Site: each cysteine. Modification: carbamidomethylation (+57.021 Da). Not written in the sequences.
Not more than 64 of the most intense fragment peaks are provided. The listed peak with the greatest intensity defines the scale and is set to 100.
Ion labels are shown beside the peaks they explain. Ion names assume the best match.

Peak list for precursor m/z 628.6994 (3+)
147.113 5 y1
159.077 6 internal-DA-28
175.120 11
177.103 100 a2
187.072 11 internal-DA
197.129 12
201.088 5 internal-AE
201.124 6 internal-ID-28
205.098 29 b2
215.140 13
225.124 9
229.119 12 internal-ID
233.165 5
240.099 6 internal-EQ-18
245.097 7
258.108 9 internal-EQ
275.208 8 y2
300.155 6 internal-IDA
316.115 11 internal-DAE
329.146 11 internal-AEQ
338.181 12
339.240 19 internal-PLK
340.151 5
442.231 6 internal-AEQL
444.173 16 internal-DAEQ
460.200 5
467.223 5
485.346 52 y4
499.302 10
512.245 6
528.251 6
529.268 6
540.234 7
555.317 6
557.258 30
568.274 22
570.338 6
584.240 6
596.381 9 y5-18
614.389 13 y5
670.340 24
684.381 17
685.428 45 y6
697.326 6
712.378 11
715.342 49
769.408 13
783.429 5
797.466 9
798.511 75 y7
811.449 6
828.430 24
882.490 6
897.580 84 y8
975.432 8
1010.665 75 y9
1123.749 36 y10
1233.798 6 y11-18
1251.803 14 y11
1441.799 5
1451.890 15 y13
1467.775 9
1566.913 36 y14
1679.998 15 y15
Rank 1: GFIDAEQLLVLAEPLKK
Confidence: 0.99
Chemical formula: C88H146N20O25
Calculated mass: 1883.0768 Da
Error: -0.2 ppm
Explained intensity: 66%
Organism: Enterobacter cloacae

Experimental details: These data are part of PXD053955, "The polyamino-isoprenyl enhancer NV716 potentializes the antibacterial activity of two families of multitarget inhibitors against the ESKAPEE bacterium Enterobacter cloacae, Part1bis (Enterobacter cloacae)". Source species: Enterobacter cloacae. Sample details: strain: ATCC 23355; material: cell lysate; extract: streptavidin enrichment of click-labelled proteins. Proteolysis: trypsin. Note that the instrument was Q Exactive Plus. Fragments with a clear isotope pattern were recalculated as singly charged ions.